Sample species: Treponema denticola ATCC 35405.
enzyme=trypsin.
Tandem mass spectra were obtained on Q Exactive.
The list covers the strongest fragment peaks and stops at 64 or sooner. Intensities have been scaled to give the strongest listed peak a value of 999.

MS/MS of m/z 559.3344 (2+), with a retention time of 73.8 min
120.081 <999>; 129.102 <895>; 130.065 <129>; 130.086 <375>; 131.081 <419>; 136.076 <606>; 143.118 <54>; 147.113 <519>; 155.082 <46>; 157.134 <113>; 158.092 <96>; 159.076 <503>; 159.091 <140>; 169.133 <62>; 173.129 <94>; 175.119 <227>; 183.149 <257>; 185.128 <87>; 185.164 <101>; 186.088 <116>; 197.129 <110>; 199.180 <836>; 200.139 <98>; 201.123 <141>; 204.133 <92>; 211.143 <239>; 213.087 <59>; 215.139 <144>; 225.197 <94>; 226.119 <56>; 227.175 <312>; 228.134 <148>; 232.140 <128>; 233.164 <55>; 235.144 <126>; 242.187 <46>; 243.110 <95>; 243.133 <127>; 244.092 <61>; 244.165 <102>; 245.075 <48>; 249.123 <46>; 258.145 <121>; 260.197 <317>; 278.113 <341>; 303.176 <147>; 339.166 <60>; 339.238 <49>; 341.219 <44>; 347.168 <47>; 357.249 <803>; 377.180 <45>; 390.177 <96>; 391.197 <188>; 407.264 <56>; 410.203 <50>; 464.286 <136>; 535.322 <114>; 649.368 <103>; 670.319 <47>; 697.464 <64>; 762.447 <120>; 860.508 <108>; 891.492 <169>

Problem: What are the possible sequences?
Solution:
1) LLEINAGFIK | 99%

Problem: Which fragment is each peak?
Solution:
Imm-F 120.081
y1-H2O 129.102
y1-NH3 130.086
y1 147.113
a2 199.180
b2 227.175
y2-H2O 242.187
int. NAG 243.110
y2 260.197
int. NAGF 390.177
y3 407.264
y4 464.286
y5 535.322
y6 649.368
y7 762.447
y8 891.492

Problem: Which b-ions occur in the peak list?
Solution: b2.

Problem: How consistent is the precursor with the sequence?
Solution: With a calculated m/z of 559.3344, the error comes to 0.0 ppm.